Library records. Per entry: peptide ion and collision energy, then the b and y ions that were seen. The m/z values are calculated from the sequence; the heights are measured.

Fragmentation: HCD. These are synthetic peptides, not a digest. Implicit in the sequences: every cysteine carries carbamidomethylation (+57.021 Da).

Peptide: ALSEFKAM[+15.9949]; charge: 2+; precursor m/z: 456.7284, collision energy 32
	728.328 [100] y(6)
	641.296 [22] y(5)
	512.254 [74] y(4)
	365.185 [45] y(3)
	272.160 [6] b(3)
	237.090 [18] y(2)
	185.128 [54] b(2)
	166.053 [6] y(1)

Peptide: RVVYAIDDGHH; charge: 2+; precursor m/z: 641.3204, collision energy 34
	1126.564 [28] b(10)
	989.505 [32] b(9)
	932.484 [31] b(8)
	817.457 [23] b(7)
	764.332 [2] y(7)
	702.430 [4] b(6)
	589.346 [5] b(5)
	563.786 [7] b(10)²⁺
	518.309 [3] b(4)
	465.184 [6] y(4)
	350.157 [7] y(3)
	293.136 [4] y(2)
	256.177 [3] b(2)
	156.077 [100] y(1)

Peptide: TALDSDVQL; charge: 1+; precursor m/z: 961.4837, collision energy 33
	702.330 [16] b(7)
	603.262 [93] b(6)
	488.235 [15] b(5)
	401.203 [63] b(4)
	359.229 [7] y(3)
	286.176 [42] b(3)
	260.160 [29] y(2)
	173.092 [100] b(2)

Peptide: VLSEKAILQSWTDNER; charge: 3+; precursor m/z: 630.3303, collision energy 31
	1332.654 [8] y(11)
	1261.617 [10] y(10)
	1255.704 [3] b(11)
	1148.533 [24] y(9)
	1069.625 [3] b(10)
	1035.449 [23] y(8)
	982.593 [7] b(9)
	907.390 [91] y(7)
	895.458 [12] y(15)²⁺
	854.535 [69] b(8)
	838.916 [33] y(14)²⁺
	820.358 [55] y(6)
	741.451 [23] b(7)
	730.878 [9] y(12)²⁺
	634.279 [100] y(5)
	628.366 [15] b(6)
	557.329 [15] b(5)
	533.231 [42] y(4)
	491.800 [17] b(9)²⁺
	429.234 [3] b(4)
	427.771 [17] b(8)²⁺
	418.204 [29] y(3)
	410.683 [2] y(6)²⁺
	371.229 [9] b(7)²⁺
	314.687 [2] b(6)²⁺
	304.162 [11] y(2)
	300.192 [6] b(3)
	279.168 [2] b(5)²⁺
	213.160 [40] b(2)
	175.119 [8] y(1)

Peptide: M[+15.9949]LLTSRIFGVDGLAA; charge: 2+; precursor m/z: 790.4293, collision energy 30
	1419.766 [14] b(13)
	1319.732 [21] y(13)
	1306.682 [100] b(12)
	1249.661 [14] b(11)
	1206.648 [21] y(12)
	1134.634 [36] b(10)
	1035.566 [29] b(9)
	978.544 [36] b(8)
	831.476 [21] b(7)
	745.905 [14] b(14)²⁺
	718.392 [14] b(6)
	653.845 [100] b(12)²⁺
	625.334 [21] b(11)²⁺
	567.821 [14] b(10)²⁺
	518.286 [29] b(9)²⁺
	374.211 [21] b(3)
	261.127 [57] b(2)
	161.092 [43] y(2)

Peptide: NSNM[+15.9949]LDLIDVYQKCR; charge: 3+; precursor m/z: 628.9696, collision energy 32
	1422.741 [7] y(11)
	1309.657 [17] y(10)
	1194.630 [14] y(9)
	1081.546 [31] y(8)
	968.462 [99] y(7)
	885.929 [6] y(14)²⁺
	853.435 [38] y(6)
	842.413 [20] y(13)²⁺
	804.356 [3] b(7)
	785.392 [28] y(12)²⁺
	754.366 [79] y(5)
	711.874 [72] y(11)²⁺
	691.272 [6] b(6)
	655.332 [100] y(10)²⁺
	597.819 [42] y(9)²⁺
	591.303 [48] y(4)
	541.277 [31] y(8)²⁺
	484.735 [28] y(7)²⁺
	463.245 [31] y(3)
	463.161 [10] b(4)
	427.221 [33] y(6)²⁺
	377.687 [25] y(5)²⁺
	335.150 [24] y(2)
	316.125 [6] b(3)
	202.082 [35] b(2)
	175.119 [13] y(1)

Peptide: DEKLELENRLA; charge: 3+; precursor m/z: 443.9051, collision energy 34
	957.536 [6] y(8)
	844.452 [7] y(7)
	728.383 [7] b(6)
	715.410 [20] y(6)
	615.298 [38] b(5)
	602.326 [78] y(5)
	564.288 [4] b(9)²⁺
	543.319 [7] y(9)²⁺
	486.256 [26] b(4)
	473.283 [100] y(4)
	373.172 [9] b(3)
	359.240 [9] y(3)
	358.208 [1] y(6)²⁺
	308.153 [2] b(5)²⁺
	245.077 [8] b(2)
	203.139 [5] y(2)

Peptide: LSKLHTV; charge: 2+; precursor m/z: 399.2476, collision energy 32
	684.404 [100] y(6)
	680.409 [2] b(6)
	597.372 [34] y(5)
	579.361 [32] b(5)
	469.277 [24] y(4)
	442.302 [9] b(4)
	356.193 [60] y(3)
	342.706 [28] y(6)²⁺
	340.708 [9] b(6)²⁺
	329.218 [5] b(3)
	299.190 [8] y(5)²⁺
	290.184 [10] b(5)²⁺
	219.134 [32] y(2)
	201.123 [28] b(2)
	118.086 [10] y(1)
	110.071 [21] immonium H